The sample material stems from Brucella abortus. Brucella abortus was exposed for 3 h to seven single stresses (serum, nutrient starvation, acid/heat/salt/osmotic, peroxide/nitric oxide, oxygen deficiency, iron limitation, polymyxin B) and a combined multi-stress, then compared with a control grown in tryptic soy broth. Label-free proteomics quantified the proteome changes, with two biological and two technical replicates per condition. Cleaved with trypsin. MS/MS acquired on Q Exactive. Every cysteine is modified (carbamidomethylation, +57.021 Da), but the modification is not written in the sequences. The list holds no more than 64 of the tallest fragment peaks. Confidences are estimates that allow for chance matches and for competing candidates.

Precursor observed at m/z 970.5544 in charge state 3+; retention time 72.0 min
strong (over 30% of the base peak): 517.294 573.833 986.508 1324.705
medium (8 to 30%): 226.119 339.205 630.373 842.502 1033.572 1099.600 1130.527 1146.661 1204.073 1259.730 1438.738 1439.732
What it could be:
- QRPILAEGPAIILVNPQLPENIGMVAR, very likely
Calculated mass: 2908.6321 Da | Order not fixed by the main ion series: Q1-A10, L13-V14, P16-Q17, P19-R27
Interpreted peaks:
ion	m/z
PQ internal	226.119
b10++	517.294
b11++	573.833
b12++	630.373
y9	986.508
b10	1033.572
y10	1099.600
b11	1146.661
b12	1259.730
y12	1324.705
y13	1438.738
y13 isotope	1439.732